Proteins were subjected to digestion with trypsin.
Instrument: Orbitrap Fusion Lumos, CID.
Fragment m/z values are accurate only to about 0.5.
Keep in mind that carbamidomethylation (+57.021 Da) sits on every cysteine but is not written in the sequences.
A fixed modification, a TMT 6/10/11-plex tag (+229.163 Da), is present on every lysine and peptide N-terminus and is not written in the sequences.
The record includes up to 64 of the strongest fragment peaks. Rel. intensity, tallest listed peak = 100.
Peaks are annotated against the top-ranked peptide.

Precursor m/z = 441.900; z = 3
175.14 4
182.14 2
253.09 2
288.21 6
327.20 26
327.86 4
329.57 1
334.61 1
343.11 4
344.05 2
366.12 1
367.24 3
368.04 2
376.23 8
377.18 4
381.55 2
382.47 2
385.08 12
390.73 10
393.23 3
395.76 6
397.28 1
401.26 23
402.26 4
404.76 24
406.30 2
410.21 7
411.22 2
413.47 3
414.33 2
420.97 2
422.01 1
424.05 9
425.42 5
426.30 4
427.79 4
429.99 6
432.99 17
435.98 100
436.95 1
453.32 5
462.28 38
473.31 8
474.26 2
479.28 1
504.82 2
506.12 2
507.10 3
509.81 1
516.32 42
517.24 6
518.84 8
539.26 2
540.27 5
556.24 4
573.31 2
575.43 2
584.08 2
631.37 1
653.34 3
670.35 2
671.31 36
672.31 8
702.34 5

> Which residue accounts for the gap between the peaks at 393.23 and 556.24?
The separation is 163.01, consistent with tyrosine (Y) at residue mass 163.06.

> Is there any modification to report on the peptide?
No modifications to list.

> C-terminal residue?
Arginine (R).

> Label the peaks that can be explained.
- y1+, 175.14
- y2+, 288.21
- y3+, 401.26
- y4+, 516.32
- y5++, 327.20
- y6++, 385.08
- b1+, 393.23
- b2+, 556.24
- b3+, 671.31
- b4++, 404.76
- b5++, 462.28
- b6++, 518.84
- b7++, 575.43
- precursor-H2O+++, 435.98
- y3+ iso1, 402.26
- y4+ iso1, 517.24
- b3+ iso1, 672.31

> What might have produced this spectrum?
YYDHDLLR [high, 99%]

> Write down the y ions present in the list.
y1, y2, y3, y4, y5 and y6.

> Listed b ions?
b1, b2, b3, b4, b5, b6 and b7.

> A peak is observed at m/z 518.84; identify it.
At m/z 518.84 the ion is b6++, which denotes the first 6 residues (YYDHDL), charge 2+.